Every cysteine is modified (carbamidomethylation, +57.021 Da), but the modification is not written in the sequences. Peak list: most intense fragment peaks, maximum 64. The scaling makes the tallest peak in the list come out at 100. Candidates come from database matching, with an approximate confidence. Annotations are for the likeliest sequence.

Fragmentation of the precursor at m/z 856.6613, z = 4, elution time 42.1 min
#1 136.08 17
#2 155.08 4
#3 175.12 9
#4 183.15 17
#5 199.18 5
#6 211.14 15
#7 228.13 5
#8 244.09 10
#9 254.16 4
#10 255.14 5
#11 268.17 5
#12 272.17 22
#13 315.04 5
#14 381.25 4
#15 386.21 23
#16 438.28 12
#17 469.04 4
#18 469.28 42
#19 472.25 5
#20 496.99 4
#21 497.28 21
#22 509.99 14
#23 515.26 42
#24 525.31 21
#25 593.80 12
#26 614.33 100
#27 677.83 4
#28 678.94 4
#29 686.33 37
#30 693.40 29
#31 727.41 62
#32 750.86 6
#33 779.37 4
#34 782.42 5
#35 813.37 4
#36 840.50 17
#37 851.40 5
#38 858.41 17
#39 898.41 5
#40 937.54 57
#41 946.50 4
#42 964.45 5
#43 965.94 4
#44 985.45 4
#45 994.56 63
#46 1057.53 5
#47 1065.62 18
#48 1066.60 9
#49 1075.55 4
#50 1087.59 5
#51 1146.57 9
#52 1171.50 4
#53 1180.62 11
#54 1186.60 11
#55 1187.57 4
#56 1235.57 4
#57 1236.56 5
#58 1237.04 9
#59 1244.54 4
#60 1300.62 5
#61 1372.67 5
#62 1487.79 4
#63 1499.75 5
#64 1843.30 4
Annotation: {"175.12": "y1", "272.17": "y2", "386.21": "y3", "515.26": "y4", "614.33": "y5", "727.41": "y6", "840.50": "y7", "937.54": "y8", "469.28": "y8(2+)", "994.56": "y9", "1065.62": "y10", "1180.62": "y11", "254.16": "b2", "438.28": "b4", "525.31": "b5", "693.40": "b7", "472.25": "b9(2+)", "1057.53": "b10", "1186.60": "b11", "593.80": "b11(2+)", "1300.62": "b12", "686.33": "b13(2+)", "255.14": "y2-17", "677.83": "b13-17(2+)", "1171.50": "b22-17(2+)", "155.08": "internal GP", "183.15": "internal PL-28", "211.14": "internal PL", "244.09": "internal NE", "268.17": "internal GPL", "381.25": "internal GPLL", "136.08": "Y immonium"}
ID: RPAISPAYSNENAQGSWNGDQDAGPLLVENPR (99%)
Calculated monoisotopic mass: 3422.6240 Da
Mass error: -2.3 ppm
Matched intensity: 78%
Protein: Neuroligin-3 (NLGN3, Q9NZ94)
Residues: 671-702
Measured neutral mass: 3422.616 Da
Order taken from the database: R1-P2, A3-I4, P6-A7, Y8-S9, Q14-Q21

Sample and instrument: The material is from Homo sapiens. The peptides come from proteins digested with trypsin. Ions fragmented via HCD.